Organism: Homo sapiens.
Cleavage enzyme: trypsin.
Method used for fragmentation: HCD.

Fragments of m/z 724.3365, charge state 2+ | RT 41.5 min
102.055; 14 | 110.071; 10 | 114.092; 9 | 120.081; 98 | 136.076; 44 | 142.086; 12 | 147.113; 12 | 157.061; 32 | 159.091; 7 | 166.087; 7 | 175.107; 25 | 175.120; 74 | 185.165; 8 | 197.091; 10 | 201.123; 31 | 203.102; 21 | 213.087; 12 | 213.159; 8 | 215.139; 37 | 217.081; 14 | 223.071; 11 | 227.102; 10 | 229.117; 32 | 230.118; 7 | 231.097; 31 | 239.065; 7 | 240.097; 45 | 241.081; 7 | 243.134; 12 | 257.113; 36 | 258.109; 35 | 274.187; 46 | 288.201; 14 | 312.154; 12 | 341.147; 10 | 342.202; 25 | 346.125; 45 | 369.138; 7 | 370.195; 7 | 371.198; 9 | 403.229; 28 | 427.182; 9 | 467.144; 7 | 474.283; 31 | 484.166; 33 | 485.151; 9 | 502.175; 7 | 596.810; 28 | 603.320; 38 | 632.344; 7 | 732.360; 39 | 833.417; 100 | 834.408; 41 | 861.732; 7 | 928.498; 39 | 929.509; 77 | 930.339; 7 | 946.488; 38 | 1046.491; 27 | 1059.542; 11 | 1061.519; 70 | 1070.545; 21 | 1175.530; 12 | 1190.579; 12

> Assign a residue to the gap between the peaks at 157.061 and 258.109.
That is a gap of 101.048, so it matches threonine (T) (residue mass 101.048).

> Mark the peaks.
y6 833.417
y1 175.120
y8 1061.519
int(TED) 346.125
b2-H2O 240.097
y7-H2O 928.498
y5 732.360
y7 946.488
y4 603.320
int(LT) 215.139
b2 258.109
b4-H2O 484.166
b1 157.061
int(DL) 229.117
y3 474.283
int(DL-CO) 201.123
int(TE) 231.097
int(TE-CO) 203.102
imm. E 102.055
y2 288.201
int(TE-H2O) 213.087
y9 1190.579
b4-NH3 485.151
imm. W 159.091
b3-H2O 369.138
b2-NH3 241.081
b4 502.175
a2 230.118

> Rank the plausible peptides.
(ac)-NTEDLTEEWLR 0.99